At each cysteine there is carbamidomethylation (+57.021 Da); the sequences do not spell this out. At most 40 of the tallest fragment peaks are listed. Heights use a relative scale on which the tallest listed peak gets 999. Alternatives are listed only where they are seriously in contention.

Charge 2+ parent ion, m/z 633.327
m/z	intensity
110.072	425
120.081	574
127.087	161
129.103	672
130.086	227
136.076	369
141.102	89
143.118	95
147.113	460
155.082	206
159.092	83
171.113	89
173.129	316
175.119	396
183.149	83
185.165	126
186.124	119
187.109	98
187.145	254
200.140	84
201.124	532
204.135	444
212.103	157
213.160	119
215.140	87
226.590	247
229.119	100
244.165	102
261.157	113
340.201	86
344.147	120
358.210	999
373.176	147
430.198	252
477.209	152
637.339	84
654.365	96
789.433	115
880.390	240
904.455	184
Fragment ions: 175.119 y1, 789.433 y7, 904.455 y8, 477.209 b4, 110.072 imm H
Peptide: [Gln->pyro-Glu]-QLHDMAVALER (65%); else IDM[Oxidation]TQVATSVGK (10%); else something unlisted (25%)
Measured neutral mass: 1264.639 Da

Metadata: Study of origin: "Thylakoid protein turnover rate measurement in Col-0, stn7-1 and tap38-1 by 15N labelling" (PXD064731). Organism(s): Arabidopsis thaliana. Proteins were subjected to digestion with trypsin. Spectra were acquired by HCD fragmentation; the instrument was Orbitrap Exploris 240.